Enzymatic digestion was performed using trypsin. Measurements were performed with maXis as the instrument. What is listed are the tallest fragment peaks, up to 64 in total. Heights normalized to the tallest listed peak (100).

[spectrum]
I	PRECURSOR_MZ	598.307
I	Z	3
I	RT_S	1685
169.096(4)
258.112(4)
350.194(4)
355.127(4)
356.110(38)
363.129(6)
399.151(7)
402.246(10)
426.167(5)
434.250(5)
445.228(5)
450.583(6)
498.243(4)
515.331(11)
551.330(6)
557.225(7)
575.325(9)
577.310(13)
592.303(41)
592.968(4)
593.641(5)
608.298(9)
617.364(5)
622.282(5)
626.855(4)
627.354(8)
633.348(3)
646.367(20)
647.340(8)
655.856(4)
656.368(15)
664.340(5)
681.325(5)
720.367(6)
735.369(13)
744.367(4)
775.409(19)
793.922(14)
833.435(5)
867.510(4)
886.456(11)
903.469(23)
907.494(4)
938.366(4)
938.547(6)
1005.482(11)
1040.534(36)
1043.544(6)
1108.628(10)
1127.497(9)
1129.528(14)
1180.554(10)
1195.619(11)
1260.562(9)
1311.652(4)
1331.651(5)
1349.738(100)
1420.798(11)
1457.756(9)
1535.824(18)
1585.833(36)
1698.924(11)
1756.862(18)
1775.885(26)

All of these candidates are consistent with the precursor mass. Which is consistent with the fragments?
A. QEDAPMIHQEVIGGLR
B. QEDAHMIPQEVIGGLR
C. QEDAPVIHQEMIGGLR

It's C: QEDAPVIHQEMIGGLR. Matching b and y ions: 7 for A, 6 for B and 12 for C.

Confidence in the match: secure, 99%
Ions assigned:
169.096,internal AP
258.112,b2
355.127,b3-H2O
356.110,b3-NH3
402.246,y4
426.167,b4-H2O
515.331,y5
577.310,y10++
592.303,prec-H2O+++
622.282,b6-H2O
626.855,y11++
646.367,y6
735.369,b7-H2O
775.409,y7
886.456,y8-NH3
903.469,y8
1040.534,y9
1129.528,b10-H2O
1260.562,b11-H2O
1349.738,y12
1420.798,y13
1535.824,y14